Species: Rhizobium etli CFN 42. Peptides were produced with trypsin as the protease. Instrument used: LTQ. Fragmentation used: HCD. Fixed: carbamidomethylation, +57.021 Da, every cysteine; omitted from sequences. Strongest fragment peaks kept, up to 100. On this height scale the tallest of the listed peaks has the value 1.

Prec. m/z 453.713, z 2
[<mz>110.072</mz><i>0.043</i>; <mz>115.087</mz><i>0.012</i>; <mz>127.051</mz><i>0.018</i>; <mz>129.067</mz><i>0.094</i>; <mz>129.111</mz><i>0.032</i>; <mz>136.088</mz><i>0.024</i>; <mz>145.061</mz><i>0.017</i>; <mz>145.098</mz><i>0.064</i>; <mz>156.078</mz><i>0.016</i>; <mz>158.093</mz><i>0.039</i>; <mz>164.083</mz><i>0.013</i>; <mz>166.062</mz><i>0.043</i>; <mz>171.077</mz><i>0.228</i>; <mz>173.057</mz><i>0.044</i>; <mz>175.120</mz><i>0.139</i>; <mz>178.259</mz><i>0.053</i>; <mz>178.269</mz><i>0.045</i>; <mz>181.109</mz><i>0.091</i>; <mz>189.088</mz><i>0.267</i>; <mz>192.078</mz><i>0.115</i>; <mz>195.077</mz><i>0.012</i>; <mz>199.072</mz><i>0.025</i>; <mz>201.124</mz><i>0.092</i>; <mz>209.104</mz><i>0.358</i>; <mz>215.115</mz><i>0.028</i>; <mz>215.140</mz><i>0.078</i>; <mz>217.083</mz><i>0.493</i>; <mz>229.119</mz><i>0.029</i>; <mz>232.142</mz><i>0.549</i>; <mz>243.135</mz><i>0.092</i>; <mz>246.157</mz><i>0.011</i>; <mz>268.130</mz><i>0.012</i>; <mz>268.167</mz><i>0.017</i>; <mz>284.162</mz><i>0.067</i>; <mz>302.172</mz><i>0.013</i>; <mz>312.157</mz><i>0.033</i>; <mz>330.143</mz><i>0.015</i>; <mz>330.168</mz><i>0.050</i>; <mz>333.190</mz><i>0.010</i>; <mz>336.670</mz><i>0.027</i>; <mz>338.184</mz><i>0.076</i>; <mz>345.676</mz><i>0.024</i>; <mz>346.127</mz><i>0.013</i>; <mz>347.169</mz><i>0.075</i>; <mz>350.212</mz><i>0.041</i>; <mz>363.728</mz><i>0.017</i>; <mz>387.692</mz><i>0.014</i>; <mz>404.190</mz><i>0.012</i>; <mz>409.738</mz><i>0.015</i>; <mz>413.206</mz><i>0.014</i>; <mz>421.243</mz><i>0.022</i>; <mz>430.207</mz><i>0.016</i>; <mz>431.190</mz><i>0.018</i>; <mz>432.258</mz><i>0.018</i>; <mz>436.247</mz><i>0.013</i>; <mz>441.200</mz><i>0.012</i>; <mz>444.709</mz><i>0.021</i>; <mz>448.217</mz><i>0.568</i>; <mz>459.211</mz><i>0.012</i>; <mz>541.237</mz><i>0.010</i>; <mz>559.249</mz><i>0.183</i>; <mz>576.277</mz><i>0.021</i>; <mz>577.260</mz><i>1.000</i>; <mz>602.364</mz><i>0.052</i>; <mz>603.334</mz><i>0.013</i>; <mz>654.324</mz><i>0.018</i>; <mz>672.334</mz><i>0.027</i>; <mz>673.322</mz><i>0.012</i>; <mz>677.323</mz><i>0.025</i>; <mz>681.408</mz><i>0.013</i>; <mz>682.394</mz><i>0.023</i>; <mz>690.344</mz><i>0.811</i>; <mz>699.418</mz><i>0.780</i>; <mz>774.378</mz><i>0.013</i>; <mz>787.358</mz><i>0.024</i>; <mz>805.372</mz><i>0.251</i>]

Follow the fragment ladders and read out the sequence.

The precursor ion (m/z 453.713, charge 2+) has a neutral mass of 905.411 Da.

y ladder from the C-terminus, baseline water + proton = 19.018:
y1 175.120: +156.102 = R
y2 232.142: +57.022 = G
y3 347.169: +115.027 = D
y4 448.217: +101.048 = T
y5 577.260: +129.043 = E
y6 690.344: +113.084 = L/I
y7 805.372: +115.028 = D
Going from the last y ion to the whole peptide (MH+): 101.05 = T

b series | from N-terminus | start H+ (1.007):
b2 217.083: +216.076 = a gap, perhaps D + T, or E + S
b3 330.168: +113.085 = L/I
b4 459.211: +129.043 = E

This spectrum was matched to TDIETDGR, which has a computed mass of 905.409 Da. Note that the steps do not separate L from I.

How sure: 99%
Annotation:
* 145.061 = int. DG-CO
* 158.093 = y1-NH3
* 173.057 = int. DG
* 175.120 = y1
* 189.088 = a2
* 199.072 = b2-H2O
* 201.124 = int. DI-CO
* 215.115 = y2-NH3
* 215.140 = int. IE-CO
* 217.083 = b2
* 229.119 = int. DI
* 232.142 = y2
* 243.135 = int. IE
* 302.172 = a3
* 312.157 = b3-H2O
* 330.143 = y3-NH3
* 330.168 = b3
* 336.670 = y6-H2O^2+
* 345.676 = y6^2+
* 346.127 = int. ETD
* 347.169 = y3
* 430.207 = y4-H2O
* 431.190 = y4-NH3
* 441.200 = b4-H2O
* 444.709 = precursor-H2O^2+
* 448.217 = y4
* 459.211 = b4
* 559.249 = y5-H2O
* 577.260 = y5
* 672.334 = y6-H2O
* 673.322 = y6-NH3
* 690.344 = y6
* 787.358 = y7-H2O
* 805.372 = y7
Probable second peptide in the scan: AHPGIVSAR, charge 2, m/z 454.26; its peaks: b2 209.104, y2 246.157, y3 333.190, y4 432.258, y6 602.364, y7 699.418